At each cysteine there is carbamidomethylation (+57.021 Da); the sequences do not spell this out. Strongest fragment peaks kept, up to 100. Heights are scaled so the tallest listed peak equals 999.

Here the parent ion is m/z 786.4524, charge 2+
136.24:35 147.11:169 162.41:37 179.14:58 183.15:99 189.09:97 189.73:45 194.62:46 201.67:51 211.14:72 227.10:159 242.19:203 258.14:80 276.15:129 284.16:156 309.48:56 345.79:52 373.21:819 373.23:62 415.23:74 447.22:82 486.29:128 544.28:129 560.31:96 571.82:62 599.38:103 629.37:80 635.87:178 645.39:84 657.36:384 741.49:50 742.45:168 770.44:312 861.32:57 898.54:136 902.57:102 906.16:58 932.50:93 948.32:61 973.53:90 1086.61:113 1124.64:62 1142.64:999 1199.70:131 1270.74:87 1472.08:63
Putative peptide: TSIKPIGFELLPEK (confident, 99%)
Modifications: none
Error: -4.3 ppm
Share of listed intensity explained: 73%
Bond coverage: 9 of 13
Taxon: Flavobacterium johnsoniae
Marked peaks:
y1: 147.11
internal PI-CO: 183.15
b2: 189.09
internal PI: 211.14
internal PE: 227.10
internal IK: 242.19
y2-H2O: 258.14
y2: 276.15
b3-H2O: 284.16
y3: 373.21
internal PIGF: 415.23
internal IGFE: 447.22
y4: 486.29
internal PIGFE: 544.28
y10++: 571.82
y5: 599.38
y11++: 635.87
internal PIGFEL: 657.36
y8: 932.50
b9: 973.53
b10: 1086.61
y10-H2O: 1124.64
y10: 1142.64
b11: 1199.70
y11: 1270.74

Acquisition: The sample was taken from Flavobacterium johnsoniae UW101. Sample conditions: strain: UW101; extract: SDS-PAGE gel bands, trypsin digest. The digest was prepared with trypsin. Spectra were acquired on Orbitrap Fusion Lumos.